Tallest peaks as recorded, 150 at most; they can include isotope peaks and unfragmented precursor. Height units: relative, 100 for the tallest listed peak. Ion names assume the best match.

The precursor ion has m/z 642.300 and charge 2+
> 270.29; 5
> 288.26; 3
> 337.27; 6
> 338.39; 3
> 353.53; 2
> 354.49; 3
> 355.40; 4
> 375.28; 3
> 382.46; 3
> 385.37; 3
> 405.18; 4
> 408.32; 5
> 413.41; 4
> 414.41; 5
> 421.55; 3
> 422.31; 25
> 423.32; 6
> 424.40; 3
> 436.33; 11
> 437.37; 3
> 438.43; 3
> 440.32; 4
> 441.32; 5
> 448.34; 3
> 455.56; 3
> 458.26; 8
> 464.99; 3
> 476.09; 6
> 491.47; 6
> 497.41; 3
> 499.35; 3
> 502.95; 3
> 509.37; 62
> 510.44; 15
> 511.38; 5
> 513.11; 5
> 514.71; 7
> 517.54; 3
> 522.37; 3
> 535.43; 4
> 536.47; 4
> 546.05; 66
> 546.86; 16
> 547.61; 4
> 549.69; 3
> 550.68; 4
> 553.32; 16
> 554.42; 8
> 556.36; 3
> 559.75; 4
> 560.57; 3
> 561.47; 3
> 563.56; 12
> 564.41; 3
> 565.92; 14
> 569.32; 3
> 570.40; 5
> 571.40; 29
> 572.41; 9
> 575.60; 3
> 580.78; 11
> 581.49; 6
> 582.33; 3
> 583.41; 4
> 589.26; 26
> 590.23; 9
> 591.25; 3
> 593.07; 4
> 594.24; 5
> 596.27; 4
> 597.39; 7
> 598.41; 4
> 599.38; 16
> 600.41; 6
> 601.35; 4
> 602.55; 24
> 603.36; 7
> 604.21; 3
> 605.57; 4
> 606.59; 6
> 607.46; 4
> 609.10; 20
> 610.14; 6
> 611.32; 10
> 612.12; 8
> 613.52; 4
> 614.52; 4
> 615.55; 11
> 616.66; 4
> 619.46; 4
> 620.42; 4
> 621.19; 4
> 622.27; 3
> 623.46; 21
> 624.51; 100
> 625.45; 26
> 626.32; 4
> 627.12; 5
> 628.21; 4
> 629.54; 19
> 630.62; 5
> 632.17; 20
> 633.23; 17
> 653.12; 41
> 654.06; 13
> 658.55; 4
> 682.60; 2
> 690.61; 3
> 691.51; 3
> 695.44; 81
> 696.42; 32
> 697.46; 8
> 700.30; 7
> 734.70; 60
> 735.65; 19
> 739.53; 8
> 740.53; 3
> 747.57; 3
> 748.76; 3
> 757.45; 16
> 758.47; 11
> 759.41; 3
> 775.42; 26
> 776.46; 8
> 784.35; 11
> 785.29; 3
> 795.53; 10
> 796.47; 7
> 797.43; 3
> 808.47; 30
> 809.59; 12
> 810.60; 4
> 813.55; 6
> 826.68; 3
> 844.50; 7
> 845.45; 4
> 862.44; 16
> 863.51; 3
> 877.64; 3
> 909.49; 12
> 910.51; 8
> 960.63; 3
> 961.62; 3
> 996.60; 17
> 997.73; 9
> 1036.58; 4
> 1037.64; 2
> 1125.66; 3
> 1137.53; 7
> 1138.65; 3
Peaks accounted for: 695.44 -> y5 | 509.37 -> y4 | 696.42 -> y5+i | 808.47 -> y6 | 571.40 -> b6-H2O | 775.42 -> b7 | 589.26 -> b6 | 422.31 -> y3 | 996.60 -> y8 | 862.44 -> b8 | 757.45 -> b7-H2O | 510.44 -> y4+i | 563.56 -> y9^2 | 909.49 -> y7 | 809.59 -> y6+i | 997.73 -> y8+i | 590.23 -> b6+i | 572.41 -> b6-H2O+i | 458.26 -> b5-H2O | 910.51 -> y7+i | 776.46 -> b7+i | 844.50 -> b8-H2O | 1137.53 -> b10 | 423.32 -> y3+i | 1036.58 -> b9 | 845.45 -> b8-H2O+i | 1125.66 -> y9 | 863.51 -> b8+i | 375.28 -> b4 | 1138.65 -> b10+i | 288.26 -> b3 | 1037.64 -> b9+i
What it could be:
1. GTESTLWSC(+71.04)TK (good)
PTMs: propionamide on C9
Chemical formula: C54H86N14O20S
Bond coverage: 9 of 10

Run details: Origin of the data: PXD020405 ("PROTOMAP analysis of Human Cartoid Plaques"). The sample was taken from Homo sapiens. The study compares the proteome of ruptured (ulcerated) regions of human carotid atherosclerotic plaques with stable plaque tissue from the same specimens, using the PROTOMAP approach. 100 µg protein extract separated on 10% SDS-PAGE; each lane cut into 22 bands, in-gel trypsin digestion; label-free LC-MS/MS on LTQ or LTQ Orbitrap Velos. The sample: material: carotid atherosclerotic plaque tissue; clinical group: carotid atherosclerosis; method: SDS-PAGE in-gel tryptic digest, label-free LC-MS/MS; fraction: gel band 9. The proteins were cleaved with trypsin. For these spectra the fragmentation method was CID. Fragment tolerance: 0.5 m/z.